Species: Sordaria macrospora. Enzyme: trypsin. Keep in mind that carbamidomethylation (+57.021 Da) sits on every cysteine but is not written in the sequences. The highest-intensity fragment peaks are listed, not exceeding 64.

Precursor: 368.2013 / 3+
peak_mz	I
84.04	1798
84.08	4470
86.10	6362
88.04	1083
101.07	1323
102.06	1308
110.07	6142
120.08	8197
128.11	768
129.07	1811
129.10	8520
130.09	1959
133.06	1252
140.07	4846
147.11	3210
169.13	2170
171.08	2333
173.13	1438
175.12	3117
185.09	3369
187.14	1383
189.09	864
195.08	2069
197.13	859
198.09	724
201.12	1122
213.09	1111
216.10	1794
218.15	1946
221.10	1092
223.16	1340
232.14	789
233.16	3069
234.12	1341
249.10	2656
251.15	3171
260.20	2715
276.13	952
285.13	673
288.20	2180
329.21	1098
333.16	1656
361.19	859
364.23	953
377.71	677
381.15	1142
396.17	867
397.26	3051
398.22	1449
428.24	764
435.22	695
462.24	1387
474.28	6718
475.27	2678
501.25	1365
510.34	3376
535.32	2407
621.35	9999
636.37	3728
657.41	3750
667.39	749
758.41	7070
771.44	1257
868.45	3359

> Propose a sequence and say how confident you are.
  ETTNFLHIK (99%)

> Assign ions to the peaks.
84.08 (immonium K-NH3), 86.10 (immonium L/I), 102.06 (a1), 110.07 (immonium H), 120.08 (immonium F), 129.10 (y1-H2O), 130.09 (y1-NH3), 147.11 (y1), 213.09 (b2-H2O), 260.20 (y2), 329.21 (y5(2+)), 364.23 (internal-LHI), 377.71 (y6-NH3(2+)), 397.26 (y3), 398.22 (internal-FLH), 428.24 (y7-NH3(2+)), 510.34 (y4), 657.41 (y5), 771.44 (y6)

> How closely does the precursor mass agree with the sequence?
The calculated m/z is 368.2012, so the error is +0.2 ppm.

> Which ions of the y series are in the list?
y1, y2, y3, y4, y5 and y6.

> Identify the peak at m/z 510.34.
The ion observed at m/z 510.34 is y4. It represents the last 4 residues (LHIK), charge 1+.